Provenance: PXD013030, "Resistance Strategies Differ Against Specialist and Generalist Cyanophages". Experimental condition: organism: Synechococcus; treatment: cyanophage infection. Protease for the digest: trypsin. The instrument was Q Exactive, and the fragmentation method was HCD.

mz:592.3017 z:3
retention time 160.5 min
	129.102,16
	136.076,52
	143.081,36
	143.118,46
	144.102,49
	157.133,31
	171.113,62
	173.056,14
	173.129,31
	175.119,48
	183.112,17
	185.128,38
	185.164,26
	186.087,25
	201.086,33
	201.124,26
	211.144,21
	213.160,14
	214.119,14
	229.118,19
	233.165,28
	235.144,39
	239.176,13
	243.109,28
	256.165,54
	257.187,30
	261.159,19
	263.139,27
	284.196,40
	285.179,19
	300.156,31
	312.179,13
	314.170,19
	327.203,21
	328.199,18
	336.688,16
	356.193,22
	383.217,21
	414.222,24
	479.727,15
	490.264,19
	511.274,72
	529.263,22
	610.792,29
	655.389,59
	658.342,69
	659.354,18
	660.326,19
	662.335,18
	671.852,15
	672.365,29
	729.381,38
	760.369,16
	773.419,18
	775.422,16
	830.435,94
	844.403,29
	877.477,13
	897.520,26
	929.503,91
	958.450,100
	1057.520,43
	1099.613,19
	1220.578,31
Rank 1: AALAEVYVNDAFGAAHR (firm)
Bonds covered: 14 of 16
Measured neutral mass: 1773.883 Da
Cleavage: one end was not made by the enzyme
Order not shown by the fragments: G13-A14
Peak annotations: 958.450 (y9), 511.274 (y5), 658.342 (y6), 256.165 (b3), 136.076 (immonium Y), 175.119 (y1), 1057.520 (y10), 729.381 (y7), 143.081 (b2), 1220.578 (y11), 300.156 (internal AEV), 844.403 (y8), 610.792 (y11++), 529.263 (y10++), 327.203 (b4), 383.217 (y3), 660.326 (y12++), 314.170 (internal LAE), 659.354 (y6 isotope), 760.369 (y14++), 479.727 (y9++), 312.179 (y2)